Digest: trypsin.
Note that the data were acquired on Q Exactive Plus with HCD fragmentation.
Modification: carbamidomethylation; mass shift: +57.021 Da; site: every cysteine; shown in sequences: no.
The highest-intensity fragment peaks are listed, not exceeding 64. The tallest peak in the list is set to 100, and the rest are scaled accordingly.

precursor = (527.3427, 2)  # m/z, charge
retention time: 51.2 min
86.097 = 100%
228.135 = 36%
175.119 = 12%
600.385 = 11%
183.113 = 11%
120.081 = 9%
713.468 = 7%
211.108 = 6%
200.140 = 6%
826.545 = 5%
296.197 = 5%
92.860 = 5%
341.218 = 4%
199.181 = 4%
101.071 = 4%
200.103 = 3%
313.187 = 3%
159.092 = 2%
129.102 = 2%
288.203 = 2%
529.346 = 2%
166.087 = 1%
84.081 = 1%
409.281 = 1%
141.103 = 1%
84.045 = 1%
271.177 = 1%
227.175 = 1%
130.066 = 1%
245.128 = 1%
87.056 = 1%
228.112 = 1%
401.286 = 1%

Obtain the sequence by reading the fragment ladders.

The precursor m/z of 527.3427 at charge 2+ translates to a neutral mass of 1052.671 Da.

y ions read from the C-terminal end; the starting point is water plus a proton (19.018):
y1 175.119: +156.101 = R
y2 288.203: +113.084 = L/I
y3 401.286: +113.083 = L/I
y4 529.346: +128.060 = Q
y5 600.385: +71.039 = A
y6 713.468: +113.083 = L/I
y7 826.545: +113.077 = L/I
From the last y ion to the whole peptide (MH+): 227.13 = a gap (could be A + R, or L/I + N, or Q + V, in either order)

b series read N-terminus first; origin at a proton (1.007):
b2 228.135: +227.128 = a gap (could be A + R, or L/I + N, or Q + V, in either order)
b3 341.218: +113.083 = L/I

Combined: <gap 227.128>LLAQLLR. These steps give only the mass of each gap. Mass does not tell L from I, so L stands for either.

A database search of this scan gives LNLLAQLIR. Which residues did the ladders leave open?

227.128 Da is LN, whose residues add up to 227.127.
The peptide's calculated mass is 1052.671 Da.

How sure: very high, 99%
What each peak is:
- Q-NH3 immonium, 84.045
- L/I immonium, 86.097
- N immonium, 87.056
- Q immonium, 101.071
- y1, 175.119
- int LL-CO, 199.181
- int AQ, 200.103
- a2, 200.140
- b2-NH3, 211.108
- int LL, 227.175
- b2, 228.135
- y2-NH3, 271.177
- y2, 288.203
- int LAQ, 313.187
- b3, 341.218
- y3, 401.286
- y4, 529.346
- y5, 600.385
- y6, 713.468
- y7, 826.545